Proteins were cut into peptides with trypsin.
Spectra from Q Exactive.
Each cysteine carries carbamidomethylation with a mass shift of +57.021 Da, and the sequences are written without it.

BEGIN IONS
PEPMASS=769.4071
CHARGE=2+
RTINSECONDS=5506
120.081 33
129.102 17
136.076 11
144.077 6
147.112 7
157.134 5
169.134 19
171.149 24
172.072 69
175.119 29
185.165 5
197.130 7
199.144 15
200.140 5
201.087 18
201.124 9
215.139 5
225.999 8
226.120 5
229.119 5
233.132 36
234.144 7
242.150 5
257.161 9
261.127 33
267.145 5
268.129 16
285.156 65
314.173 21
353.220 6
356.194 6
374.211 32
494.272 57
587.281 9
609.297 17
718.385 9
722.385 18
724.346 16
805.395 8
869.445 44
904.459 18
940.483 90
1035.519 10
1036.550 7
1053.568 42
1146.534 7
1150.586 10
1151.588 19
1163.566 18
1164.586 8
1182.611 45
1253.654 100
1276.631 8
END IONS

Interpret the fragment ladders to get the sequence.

The precursor has m/z 769.4071 and charge 2+, which gives a neutral mass of 1536.800 Da.

y ladder, read from the C-terminal end, beginning with water plus a proton (19.018):
y1 175.119: +156.101 = R
y(n) 494.272: +319.153 = a gap (could be R + Y, in either order)
y(n) 609.297: +115.025 = D
y(n) 722.385: +113.088 = L/I
y(n) 869.445: +147.060 = F
y(n) 940.483: +71.038 = A
y(n) 1053.568: +113.085 = L/I
y(n) 1182.611: +129.043 = E
y(n) 1253.654: +71.043 = A
From: last y ion; to: whole peptide (MH+); difference: 284.15 = a gap (could be Q + R, in either order)

Starting from a proton (1.007), the b series reads from the N-terminus:
b2 172.072: +171.065 = a gap (could be G + N, in either order)
b3 285.156: +113.084 = L/I
b4 356.194: +71.038 = A

Reading, N- to C-terminus: <gap 171.065>LAELAFLD<gap 319.153>R (unresolved stretches are given as masses). Any L could be I.

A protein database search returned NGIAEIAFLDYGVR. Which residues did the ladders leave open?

- NG: calculated 171.064, observed 171.065
- YGV: calculated 319.153, observed 319.153
Whole peptide: calculated 1536.794 Da, measured 1536.800.

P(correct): 99%
Peak identities: [(175.119, "y1"), (494.272, "y4"), (609.297, "y5"), (722.385, "y6"), (869.445, "y7"), (940.483, "y8"), (1053.568, "y9"), (1182.611, "y10"), (1253.654, "y11"), (172.072, "b2"), (285.156, "b3"), (356.194, "b4"), (1036.550, "y9-NH3"), (1164.586, "y10-H2O"), (267.145, "b3-H2O"), (268.129, "b3-NH3"), (144.077, "a2"), (257.161, "a3"), (201.087, "internal-AE"), (201.124, "internal-LD-CO"), (229.119, "internal-LD"), (242.150, "internal-GIA"), (314.173, "internal-IAE"), (120.081, "imm(F)"), (136.076, "imm(Y)")]